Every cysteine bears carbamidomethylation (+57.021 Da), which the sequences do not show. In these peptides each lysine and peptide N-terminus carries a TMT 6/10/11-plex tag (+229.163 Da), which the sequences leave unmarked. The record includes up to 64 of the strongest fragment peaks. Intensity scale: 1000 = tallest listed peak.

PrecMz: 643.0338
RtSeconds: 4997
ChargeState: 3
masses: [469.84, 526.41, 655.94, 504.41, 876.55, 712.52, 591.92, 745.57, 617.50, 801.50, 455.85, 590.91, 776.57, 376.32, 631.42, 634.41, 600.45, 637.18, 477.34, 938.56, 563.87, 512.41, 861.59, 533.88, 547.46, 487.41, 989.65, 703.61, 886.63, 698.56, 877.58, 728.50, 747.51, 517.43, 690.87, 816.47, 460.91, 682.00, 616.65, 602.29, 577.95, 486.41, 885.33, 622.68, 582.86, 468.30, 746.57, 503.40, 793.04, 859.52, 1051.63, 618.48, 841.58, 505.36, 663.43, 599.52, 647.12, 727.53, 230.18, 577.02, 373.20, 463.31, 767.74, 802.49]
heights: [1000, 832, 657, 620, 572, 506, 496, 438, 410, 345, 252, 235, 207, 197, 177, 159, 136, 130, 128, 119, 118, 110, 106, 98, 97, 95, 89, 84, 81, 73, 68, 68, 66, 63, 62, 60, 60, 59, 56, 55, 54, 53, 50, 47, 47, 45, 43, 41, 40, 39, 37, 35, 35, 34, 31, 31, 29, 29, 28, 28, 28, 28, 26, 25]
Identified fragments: y1 376.32 | b7++ 469.84 | y2-NH3 487.41 | y2 504.41 | y2 13C 505.36 | b8++ 526.41 | y7++ 563.87 | b9++ 591.92 | y3-NH3 600.45 | y3 617.50 | y3 13C 618.48 | p-H2O+++ 637.18 | b10++ 655.94 | b11-H2O++ 703.61 | b11++ 712.52 | y4-H2O 727.53 | y4-NH3 728.50 | y4 745.57 | y4 13C 746.57 | b12++ 776.57 | y12++ 793.04 | b6 801.50 | b6 13C 802.49 | y5-NH3 859.52 | y5 876.55 | y5 13C 877.58 | b7 938.56 | y6 989.65 | b8 1051.63
Suggested sequence: LAANSDHLMQIQK (confidence 99%)
PTMs: only the fixed ones
Elemental formula: C78[13C]8H145N21[15N]2O24S
Mass error: +1.7 ppm
Explained intensity: 74%
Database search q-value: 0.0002
Species: Homo sapiens
Order not shown by the fragments: A2-D6

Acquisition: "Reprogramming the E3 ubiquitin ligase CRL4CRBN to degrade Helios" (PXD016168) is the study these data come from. The origin of the sample is Homo sapiens. Experimental condition: run type: fraction series; strain: Jurkat; material: cells; health: T-cell acute lymphoblastic leukemia cell line; time: 4 hours; tmt channels: vehicle (DMSO) x3, ALV1 1 µM, ALV2 1 µM; fraction: 23. Digested with trypsin. The mass spectrometer used was Orbitrap Fusion Lumos, with CID as the fragmentation method. Low-resolution MS/MS; allow 0.5 m/z on fragment masses.